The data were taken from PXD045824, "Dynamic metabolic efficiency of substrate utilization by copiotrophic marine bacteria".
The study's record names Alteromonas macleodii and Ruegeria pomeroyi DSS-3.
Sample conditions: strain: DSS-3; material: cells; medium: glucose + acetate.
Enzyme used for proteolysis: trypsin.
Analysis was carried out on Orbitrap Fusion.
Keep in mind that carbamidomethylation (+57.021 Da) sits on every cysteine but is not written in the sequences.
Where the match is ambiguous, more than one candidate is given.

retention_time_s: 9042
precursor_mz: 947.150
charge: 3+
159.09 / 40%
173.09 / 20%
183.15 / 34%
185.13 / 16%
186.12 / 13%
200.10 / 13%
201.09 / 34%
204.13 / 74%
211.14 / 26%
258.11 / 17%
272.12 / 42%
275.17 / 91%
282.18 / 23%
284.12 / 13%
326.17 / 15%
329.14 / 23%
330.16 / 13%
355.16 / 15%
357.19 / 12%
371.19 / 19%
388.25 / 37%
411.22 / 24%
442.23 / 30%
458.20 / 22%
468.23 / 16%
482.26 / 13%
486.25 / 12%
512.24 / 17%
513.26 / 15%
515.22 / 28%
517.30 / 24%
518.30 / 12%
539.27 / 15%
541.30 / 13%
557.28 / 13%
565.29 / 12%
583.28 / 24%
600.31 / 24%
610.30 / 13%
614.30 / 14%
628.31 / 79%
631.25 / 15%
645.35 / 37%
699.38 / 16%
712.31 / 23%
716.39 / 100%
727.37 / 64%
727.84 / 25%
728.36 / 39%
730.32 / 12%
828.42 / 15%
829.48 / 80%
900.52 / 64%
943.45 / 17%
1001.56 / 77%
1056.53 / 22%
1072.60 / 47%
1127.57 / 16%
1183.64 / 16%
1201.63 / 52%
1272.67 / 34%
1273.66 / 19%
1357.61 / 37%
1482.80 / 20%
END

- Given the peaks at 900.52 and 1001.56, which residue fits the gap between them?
  A gap of 101.04 fits threonine (T), residue mass 101.05.

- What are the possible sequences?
  AAEWGLVTDLADDPLAEATALAQEIAGK (prob. 0.99)

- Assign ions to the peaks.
  y2 (204.13) | y3 (275.17) | y4 (388.25) | y5 (517.30) | y6 (645.35) | y7 (716.39) | y8 (829.48) | y9 (900.52) | y10 (1001.56) | y11 (1072.60) | y12 (1201.63) | y13 (1272.67) | y15 (1482.80) | b3 (272.12) | b4 (458.20) | b5 (515.22) | b6 (628.31) | b7 (727.37) | b8 (828.42) | b9 (943.45) | b10 (1056.53) | b11 (1127.57) | b13 (1357.61) | y2-18 (186.12) | b6-18 (610.30) | a6 (600.31) | a7 (699.38) | AT internal (173.09) | PL-28 internal (183.15) | LA internal (185.13) | AQ internal (200.10) | AE internal (201.09) | PL internal (211.14) | QE internal (258.11) | PLA internal (282.18) | DPL internal (326.17) | AQE internal (329.14) | TDL internal (330.16) | WGL internal (357.19) | QEI internal (371.19) | PLAE internal (411.22) | LAQE internal (442.23) | PLAEA internal (482.26) | Imm-W (159.09)